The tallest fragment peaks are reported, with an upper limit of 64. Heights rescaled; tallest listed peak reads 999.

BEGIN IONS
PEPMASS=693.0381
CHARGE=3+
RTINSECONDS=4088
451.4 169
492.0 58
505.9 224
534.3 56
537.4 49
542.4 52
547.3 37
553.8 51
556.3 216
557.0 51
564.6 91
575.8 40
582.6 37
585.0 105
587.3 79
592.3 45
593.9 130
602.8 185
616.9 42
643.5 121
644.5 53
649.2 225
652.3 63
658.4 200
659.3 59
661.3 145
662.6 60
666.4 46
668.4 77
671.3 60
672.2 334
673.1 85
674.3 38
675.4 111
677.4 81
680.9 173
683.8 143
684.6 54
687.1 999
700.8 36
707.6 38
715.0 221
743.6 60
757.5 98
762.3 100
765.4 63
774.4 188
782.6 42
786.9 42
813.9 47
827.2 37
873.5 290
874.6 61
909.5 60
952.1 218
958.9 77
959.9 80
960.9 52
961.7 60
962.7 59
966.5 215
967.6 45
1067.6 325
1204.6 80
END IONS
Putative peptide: [TMTpro]-GGELLVHTGFLGSSQDR (99%)
Chemical formula: C84[13C]7H146N24[15N]2O29; Monoisotopic mass: 2076.0925 Da; Precursor mass error: +0.0 ppm; Share of listed intensity explained: 61%; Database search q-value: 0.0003; Taxon: Homo sapiens; Precursor neutral mass: 2076.092 Da
Assigned peaks: 505.9: b7 2+; 534.3: y10 2+; 556.3: b8 2+; 585.0: b9 2+; 592.3: y5; 593.9: y11-H2O 2+; 602.8: y11 2+; 649.2: y6; 652.3: y12 2+; 658.4: b10 2+; 661.3: b4; 687.1: precursor-H2O 3+; 715.0: b11 2+; 743.6: b12 2+; 762.3: y7; 765.4: y14 2+; 774.4: b5; 786.9: b13 2+; 873.5: b6; 874.6: b6 iso1; 909.5: y8; 952.1: b16 2+; 966.5: y9; 967.6: y9 iso1; 1067.6: y10; 1204.6: y11

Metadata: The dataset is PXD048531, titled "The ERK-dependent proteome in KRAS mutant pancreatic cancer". Derived from Homo sapiens. The protein sample was treated with trypsin for digestion. Instrument and fragmentation method: Orbitrap Fusion Lumos, CID. Fragment masses are of low resolution, good to about 0.5 m/z.